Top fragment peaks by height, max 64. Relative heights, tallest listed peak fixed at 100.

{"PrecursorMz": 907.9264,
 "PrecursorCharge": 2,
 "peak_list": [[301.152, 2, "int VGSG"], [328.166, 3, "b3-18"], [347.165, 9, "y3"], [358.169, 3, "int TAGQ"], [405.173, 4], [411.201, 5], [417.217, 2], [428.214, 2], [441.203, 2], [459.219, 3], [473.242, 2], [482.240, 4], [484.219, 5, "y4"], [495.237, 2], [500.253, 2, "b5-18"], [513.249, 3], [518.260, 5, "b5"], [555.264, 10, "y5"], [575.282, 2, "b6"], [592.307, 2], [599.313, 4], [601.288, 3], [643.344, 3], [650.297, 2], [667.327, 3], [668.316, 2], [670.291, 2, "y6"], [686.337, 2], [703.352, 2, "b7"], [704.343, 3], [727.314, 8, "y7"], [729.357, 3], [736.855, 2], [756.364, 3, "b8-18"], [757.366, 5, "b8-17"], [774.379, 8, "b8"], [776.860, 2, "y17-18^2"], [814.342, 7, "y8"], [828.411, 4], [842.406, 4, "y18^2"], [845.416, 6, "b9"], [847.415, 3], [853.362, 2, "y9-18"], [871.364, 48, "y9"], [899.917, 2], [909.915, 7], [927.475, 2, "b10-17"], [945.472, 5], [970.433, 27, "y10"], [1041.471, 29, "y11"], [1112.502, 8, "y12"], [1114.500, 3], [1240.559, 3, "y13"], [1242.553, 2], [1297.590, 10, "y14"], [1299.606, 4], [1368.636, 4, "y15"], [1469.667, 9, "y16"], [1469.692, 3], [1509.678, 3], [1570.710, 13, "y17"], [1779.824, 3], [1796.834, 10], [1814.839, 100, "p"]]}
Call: MLTTAGQAAVGSGDAHGDR, high, 99%
Formula: C72H119N25O28S
Intensity explained: 76%
Cleavages seen: 16 of 18
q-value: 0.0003
Protein: Plakophilin-2 (Pkp2, Q9CQ73)
Species: Mus musculus
Neutral mass: 1813.838 Da
Order not shown by the fragments: G17-R19

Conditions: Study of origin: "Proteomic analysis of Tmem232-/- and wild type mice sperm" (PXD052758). The sample was sourced from Mus musculus. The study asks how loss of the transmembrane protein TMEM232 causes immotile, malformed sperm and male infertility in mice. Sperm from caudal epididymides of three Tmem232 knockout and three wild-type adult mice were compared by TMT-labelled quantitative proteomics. Sample conditions: material: sperm from caudal epididymis; time: 8 weeks old; multiplexed genotypes: Tmem232 knockout and wild type. The digesting enzyme was trypsin. Instrument | timsTOF Pro. The peak lists were processed by MaxQuant, which moves fragments of known charge to their 1+ m/z.